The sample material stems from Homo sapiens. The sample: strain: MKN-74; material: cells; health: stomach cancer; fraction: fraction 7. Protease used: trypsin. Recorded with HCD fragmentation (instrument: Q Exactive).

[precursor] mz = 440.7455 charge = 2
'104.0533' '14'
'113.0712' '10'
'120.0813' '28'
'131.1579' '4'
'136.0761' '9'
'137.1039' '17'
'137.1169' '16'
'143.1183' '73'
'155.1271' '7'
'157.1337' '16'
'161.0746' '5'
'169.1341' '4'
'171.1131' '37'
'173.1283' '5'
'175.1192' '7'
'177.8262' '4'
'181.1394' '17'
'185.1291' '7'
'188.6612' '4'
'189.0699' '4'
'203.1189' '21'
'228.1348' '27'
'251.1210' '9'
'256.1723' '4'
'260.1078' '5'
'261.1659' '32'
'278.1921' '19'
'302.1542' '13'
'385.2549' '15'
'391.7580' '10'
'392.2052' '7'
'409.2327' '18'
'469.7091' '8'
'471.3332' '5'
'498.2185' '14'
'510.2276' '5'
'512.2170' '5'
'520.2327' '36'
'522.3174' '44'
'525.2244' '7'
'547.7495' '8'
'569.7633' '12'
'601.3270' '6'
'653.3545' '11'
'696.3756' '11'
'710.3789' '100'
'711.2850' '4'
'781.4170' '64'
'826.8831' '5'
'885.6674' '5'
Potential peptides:
#1 VAGMLMPR[+6.0201] (almost certain)
Modifications: a heavy SILAC label on R8 | Theoretical neutral mass: 879.4766 Da | Precursor error: -0.2 ppm | Bonds covered: 7 of 7 | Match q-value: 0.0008 | Protein: Plectin (PLEC, Q15149)
Ions assigned: 104.0533 immonium M | 143.1183 a2 | 161.0746 int. GM-CO | 171.1131 b2 | 181.1394 y1 | 189.0699 int. GM | 228.1348 b3 | 260.1078 int. AGM | 261.1659 y2-NH3 | 278.1921 y2 | 302.1542 int. GML | 392.2052 y3-NH3 | 409.2327 y3 | 522.3174 y4 | 653.3545 y5 | 710.3789 y6 | 781.4170 y7